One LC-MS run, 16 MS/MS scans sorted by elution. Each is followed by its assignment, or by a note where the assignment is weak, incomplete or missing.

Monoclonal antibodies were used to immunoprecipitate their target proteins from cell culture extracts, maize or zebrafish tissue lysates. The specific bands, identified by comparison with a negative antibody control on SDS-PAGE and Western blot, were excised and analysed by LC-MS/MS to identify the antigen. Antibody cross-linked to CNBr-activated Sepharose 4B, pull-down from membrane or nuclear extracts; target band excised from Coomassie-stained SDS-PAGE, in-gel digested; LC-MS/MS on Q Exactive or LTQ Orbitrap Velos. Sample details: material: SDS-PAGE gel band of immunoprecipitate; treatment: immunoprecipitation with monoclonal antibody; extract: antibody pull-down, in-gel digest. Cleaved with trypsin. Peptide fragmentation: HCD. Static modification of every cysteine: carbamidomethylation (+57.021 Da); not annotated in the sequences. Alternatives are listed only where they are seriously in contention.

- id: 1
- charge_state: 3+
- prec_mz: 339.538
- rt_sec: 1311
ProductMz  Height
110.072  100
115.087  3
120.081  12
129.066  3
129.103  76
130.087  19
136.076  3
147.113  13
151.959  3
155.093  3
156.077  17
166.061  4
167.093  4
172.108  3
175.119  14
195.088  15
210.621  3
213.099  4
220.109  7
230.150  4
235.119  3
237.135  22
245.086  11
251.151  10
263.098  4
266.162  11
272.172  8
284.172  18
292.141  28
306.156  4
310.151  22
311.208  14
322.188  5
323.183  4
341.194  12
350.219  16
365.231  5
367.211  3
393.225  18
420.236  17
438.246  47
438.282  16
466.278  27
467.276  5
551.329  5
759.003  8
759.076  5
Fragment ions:
mz,ion
110.072,Imm-H
129.103,y1-H2O
130.087,y1-NH3
147.113,y1
230.150,b2
266.162,y2-H2O
284.172,y2
292.141,internal PGH
311.208,b3-H2O
323.183,y3-H2O
341.194,y3
350.219,internal VHL
365.231,internal KVH
420.236,y4-H2O
438.246,y4
438.282,a4
466.278,b4
551.329,y5
Proposed peptides:
1. TKVHLPGHK: 99%
Organism: Homo sapiens

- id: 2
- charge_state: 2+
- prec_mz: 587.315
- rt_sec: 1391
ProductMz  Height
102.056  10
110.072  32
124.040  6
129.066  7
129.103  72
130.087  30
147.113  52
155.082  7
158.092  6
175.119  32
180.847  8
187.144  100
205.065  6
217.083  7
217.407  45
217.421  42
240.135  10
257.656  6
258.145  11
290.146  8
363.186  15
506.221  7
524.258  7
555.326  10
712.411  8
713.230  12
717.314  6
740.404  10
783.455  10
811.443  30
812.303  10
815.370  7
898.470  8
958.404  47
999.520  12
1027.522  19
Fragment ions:
mz,ion
102.056,Imm-E
129.103,y1-H2O
130.087,y1-NH3
147.113,y1
258.145,y2-H2O
363.186,y3
555.326,b5
712.411,a7
717.314,y7-NH3
740.404,b7
811.443,b8
898.470,b9
999.520,a10
1027.522,b10
Proposed peptides:
1. ALRVDNAASEK: 90%

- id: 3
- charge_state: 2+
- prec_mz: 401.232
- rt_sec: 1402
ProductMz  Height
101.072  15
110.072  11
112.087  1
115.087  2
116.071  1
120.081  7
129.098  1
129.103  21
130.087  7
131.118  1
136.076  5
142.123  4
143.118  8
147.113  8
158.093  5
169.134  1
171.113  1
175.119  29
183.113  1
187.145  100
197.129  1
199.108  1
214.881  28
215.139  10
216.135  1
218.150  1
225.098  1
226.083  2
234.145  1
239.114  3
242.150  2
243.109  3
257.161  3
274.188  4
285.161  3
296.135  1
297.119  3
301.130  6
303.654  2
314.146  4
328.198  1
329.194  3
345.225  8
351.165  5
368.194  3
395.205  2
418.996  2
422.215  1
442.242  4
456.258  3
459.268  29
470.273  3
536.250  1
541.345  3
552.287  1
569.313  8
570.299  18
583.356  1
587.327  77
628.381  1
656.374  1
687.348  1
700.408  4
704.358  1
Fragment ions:
mz,ion
101.072,Imm-Q
112.087,Imm-R-NH3
143.118,internal AV-CO
158.093,y1-NH3
171.113,internal AV
175.119,y1
187.145,a2
197.129,b2-H2O
215.139,b2
242.150,internal LQ
243.109,internal QN
257.161,y2-NH3
274.188,y2
314.146,internal QNA
328.198,y3-NH3
345.225,y3
442.242,y4-NH3
459.268,y4
570.299,y5-NH3
587.327,y5
700.408,y6
Proposed peptides:
1. TLQNAVR: 99%
Organism: Homo sapiens

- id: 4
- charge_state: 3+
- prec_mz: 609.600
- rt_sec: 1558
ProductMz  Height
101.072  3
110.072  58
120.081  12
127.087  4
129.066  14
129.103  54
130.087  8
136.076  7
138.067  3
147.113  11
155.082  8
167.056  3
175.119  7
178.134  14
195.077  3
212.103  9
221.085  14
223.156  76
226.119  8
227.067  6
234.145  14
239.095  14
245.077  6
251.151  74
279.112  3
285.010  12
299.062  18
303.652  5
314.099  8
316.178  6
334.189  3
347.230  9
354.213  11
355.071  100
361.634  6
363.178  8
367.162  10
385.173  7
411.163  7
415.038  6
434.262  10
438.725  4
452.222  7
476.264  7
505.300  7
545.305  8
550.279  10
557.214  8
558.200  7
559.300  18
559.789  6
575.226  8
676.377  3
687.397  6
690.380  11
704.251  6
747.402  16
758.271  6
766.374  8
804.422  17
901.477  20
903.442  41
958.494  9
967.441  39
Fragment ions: none
Proposed peptides: no peptide assigned

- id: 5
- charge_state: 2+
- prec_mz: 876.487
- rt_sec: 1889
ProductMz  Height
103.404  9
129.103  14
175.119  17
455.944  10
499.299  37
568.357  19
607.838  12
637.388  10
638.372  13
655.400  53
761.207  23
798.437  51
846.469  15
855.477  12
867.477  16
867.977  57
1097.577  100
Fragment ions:
mz,ion
175.119,y1
499.299,y5
568.357,b5
638.372,y6-NH3
655.400,y6
867.477,p-H2O++
867.977,p-NH3++
1097.577,b10
Proposed peptides:
1. LLGQRPGPYDRPIGGR: 90%
Organism: Homo sapiens

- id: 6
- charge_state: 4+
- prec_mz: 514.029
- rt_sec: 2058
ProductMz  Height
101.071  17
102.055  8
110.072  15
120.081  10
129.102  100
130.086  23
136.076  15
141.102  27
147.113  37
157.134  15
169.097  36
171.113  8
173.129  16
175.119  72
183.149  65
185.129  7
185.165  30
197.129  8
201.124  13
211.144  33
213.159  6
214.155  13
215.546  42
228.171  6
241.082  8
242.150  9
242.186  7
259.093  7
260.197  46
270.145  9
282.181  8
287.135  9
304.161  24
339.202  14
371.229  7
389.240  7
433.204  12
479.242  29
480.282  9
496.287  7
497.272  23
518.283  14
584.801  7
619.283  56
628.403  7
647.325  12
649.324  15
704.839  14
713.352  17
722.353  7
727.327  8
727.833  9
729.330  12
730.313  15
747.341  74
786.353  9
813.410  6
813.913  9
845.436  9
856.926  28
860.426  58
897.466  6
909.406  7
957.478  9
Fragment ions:
mz,ion
101.071,Imm-Q
102.055,Imm-E
110.072,Imm-H
129.102,y1-H2O
130.086,y1-NH3
147.113,y1
211.144,b2-NH3
228.171,b2
242.186,y2-H2O
260.197,y2
371.229,y3-H2O
389.240,y3
518.283,y4
584.801,y9++
628.403,b6
647.325,y5
649.324,y10++
704.839,y11-NH3++
713.352,y11++
813.410,y13++
813.913,y13++ iso1
856.926,y14++
897.466,y7
Proposed peptides:
1. KVISSLQEDRHLEEELK: 99%

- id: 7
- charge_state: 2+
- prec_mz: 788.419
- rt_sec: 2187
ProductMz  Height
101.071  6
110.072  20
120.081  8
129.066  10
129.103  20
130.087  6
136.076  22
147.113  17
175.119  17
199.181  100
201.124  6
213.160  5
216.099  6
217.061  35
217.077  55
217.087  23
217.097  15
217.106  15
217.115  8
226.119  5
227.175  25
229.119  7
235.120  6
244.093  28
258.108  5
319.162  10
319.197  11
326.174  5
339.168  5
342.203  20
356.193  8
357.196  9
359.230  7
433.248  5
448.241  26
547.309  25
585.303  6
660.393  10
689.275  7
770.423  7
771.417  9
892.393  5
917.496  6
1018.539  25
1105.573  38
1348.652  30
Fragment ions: none
Proposed peptides: unknown

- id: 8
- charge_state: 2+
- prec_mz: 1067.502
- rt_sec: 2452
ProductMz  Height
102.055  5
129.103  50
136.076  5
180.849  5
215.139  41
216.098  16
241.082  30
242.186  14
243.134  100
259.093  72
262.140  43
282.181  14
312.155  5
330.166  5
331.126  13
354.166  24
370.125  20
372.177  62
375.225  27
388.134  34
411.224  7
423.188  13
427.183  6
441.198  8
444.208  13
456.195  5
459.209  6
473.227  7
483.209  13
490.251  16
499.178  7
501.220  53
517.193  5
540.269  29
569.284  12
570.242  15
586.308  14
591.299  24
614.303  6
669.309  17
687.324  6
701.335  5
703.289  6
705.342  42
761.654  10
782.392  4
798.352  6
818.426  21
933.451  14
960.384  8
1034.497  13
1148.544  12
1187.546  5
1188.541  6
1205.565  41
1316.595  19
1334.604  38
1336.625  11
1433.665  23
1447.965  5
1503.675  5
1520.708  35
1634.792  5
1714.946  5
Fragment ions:
mz,ion
102.055,Imm-E
215.139,a2
216.098,internal NT
241.082,internal EE-H2O
242.186,internal LK
243.134,b2
259.093,internal EE
262.140,y2
312.155,internal ELS-H2O
330.166,internal ELS
331.126,internal NTD
354.166,b3-H2O
370.125,internal EEE-H2O
372.177,b3
375.225,y3
388.134,internal EEE
444.208,internal NTDI
459.209,internal EELS
473.227,y4-NH3
483.209,b4-H2O
490.251,y4
501.220,b4
586.308,a5
591.299,y5
614.303,b5
701.335,b6
705.342,y6
782.392,b7-H2O
818.426,y7
933.451,y8
1034.497,y9
1148.544,y10
1187.546,y11-H2O
1188.541,y11-NH3
1205.565,y11
1316.595,b12
1334.604,y12
1433.665,y13
1503.675,y14-NH3
1520.708,y14
Proposed peptides:
1. LEEELSVEGNTDINTDLKD: 99%
Organism: Homo sapiens

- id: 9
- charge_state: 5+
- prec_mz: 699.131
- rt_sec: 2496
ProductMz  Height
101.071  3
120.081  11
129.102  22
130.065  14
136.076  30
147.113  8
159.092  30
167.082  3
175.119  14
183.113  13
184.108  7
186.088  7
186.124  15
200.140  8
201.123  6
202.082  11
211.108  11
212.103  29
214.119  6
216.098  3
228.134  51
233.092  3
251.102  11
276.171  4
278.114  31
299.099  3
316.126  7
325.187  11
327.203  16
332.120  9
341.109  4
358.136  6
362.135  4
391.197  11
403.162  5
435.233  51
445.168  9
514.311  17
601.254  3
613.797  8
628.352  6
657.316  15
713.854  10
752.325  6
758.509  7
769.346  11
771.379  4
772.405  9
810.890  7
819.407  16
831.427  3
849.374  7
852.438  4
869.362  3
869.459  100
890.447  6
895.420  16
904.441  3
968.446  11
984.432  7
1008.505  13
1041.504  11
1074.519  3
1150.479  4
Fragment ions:
mz,ion
101.071,Imm-Q
120.081,Imm-F
136.076,Imm-Y
159.092,Imm-W
175.119,y1
183.113,internal LS-H2O
184.108,internal NP-CO
186.088,internal GQ
186.124,internal NV-CO
200.140,a2
201.123,internal LS
202.082,internal SN
211.108,b2-NH3
212.103,internal NP
214.119,internal NV
216.098,internal TN
228.134,b2
276.171,internal FK
325.187,internal PNL
327.203,b3
358.136,internal NDQ
403.162,internal DTW
435.233,y8++
514.311,y4
613.797,y12++
628.352,y5
657.316,y13++
713.854,y14++
772.405,y7
810.890,y16-NH3++
819.407,y16++
831.427,b7
852.438,y8-NH3
869.459,y8
1041.504,y10
1074.519,b9
Proposed peptides:
1. LNVFKNDQDTWDYTNPNLSGQGDPGSNPNKR: 90%
Organism: Homo sapiens

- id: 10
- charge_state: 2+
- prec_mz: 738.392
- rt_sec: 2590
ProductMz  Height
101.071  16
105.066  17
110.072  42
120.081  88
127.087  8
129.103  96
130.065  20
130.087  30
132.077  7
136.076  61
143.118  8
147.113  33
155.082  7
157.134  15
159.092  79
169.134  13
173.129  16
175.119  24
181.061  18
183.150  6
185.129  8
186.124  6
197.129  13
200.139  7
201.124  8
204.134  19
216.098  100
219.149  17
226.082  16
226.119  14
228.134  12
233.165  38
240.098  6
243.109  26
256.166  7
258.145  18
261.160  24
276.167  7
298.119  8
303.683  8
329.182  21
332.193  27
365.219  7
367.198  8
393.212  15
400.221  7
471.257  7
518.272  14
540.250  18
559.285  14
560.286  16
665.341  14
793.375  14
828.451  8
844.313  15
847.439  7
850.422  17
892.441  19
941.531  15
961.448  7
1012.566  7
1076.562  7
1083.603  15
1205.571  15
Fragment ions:
mz,ion
101.071,Imm-Q
129.103,y1-H2O
130.087,y1-NH3
147.113,y1
216.098,b2
329.182,b3
400.221,b4
471.257,b5
793.375,y6
828.451,y7-CH4SO
892.441,y7
941.531,y8-CH4SO
1012.566,y9-CH4SO
1076.562,y9
1083.603,y10-CH4SO
Proposed peptides:
1. SQIAAIVEM(+15.99)QELK: 99%
Organism: Homo sapiens

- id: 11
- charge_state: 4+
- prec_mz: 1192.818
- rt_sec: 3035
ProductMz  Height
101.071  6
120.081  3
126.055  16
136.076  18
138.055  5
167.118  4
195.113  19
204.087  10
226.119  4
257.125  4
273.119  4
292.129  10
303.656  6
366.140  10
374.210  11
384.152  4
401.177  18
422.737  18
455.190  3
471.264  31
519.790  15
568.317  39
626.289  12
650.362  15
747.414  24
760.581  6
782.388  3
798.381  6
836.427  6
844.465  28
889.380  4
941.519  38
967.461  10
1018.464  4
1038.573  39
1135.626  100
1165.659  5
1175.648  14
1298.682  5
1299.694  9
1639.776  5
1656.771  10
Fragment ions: none
Proposed peptides: not identified

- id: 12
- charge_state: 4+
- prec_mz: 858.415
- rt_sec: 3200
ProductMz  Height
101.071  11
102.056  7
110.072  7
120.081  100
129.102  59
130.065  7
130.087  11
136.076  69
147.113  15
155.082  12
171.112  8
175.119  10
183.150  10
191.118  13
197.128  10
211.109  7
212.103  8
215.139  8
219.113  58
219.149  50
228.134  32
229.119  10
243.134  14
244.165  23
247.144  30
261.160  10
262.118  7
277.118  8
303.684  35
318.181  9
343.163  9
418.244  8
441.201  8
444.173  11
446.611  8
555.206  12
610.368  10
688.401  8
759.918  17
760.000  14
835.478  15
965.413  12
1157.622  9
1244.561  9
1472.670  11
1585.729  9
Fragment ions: none
Proposed peptides: no peptide assigned

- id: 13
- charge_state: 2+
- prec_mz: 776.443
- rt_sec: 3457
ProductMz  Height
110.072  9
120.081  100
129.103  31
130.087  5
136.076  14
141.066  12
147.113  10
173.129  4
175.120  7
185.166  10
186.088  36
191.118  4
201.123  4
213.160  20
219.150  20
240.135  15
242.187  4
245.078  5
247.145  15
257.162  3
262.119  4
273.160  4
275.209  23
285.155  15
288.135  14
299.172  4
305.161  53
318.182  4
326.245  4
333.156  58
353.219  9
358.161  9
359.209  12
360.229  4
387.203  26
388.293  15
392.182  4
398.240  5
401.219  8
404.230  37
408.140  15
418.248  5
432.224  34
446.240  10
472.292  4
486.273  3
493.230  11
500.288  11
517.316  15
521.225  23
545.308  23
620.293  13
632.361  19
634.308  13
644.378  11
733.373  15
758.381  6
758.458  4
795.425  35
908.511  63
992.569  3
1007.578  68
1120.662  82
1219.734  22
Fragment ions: none
Proposed peptides: unknown

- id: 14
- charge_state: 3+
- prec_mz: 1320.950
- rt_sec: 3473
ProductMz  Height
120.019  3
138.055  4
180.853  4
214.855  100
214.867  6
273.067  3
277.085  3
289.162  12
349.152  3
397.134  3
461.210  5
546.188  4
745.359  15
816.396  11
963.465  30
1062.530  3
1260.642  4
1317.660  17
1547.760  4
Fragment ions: none
Proposed peptides: no confident match

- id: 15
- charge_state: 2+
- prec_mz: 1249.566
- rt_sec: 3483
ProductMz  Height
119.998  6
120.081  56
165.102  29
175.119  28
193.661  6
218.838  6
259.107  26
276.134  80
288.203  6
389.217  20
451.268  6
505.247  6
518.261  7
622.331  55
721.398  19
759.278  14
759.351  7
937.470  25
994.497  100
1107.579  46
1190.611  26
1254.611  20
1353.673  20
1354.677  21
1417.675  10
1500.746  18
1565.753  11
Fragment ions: none
Proposed peptides: not identified

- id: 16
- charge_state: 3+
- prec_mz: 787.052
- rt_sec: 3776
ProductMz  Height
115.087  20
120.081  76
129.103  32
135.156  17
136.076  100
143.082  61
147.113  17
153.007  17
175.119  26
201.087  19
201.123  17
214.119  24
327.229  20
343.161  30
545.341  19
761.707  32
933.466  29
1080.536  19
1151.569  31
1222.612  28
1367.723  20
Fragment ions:
mz,ion
115.087,a2
120.081,Imm-F
129.103,y1-H2O
136.076,Imm-Y
143.082,b2
147.113,y1
201.087,internal AE
214.119,b3
343.161,b4
545.341,y5
933.466,y9
1080.536,y10
1151.569,y11
1222.612,y12
Proposed peptides:
1. AAAEIYEEFLAAFEGSDGNKVK: 90%
Organism: Homo sapiens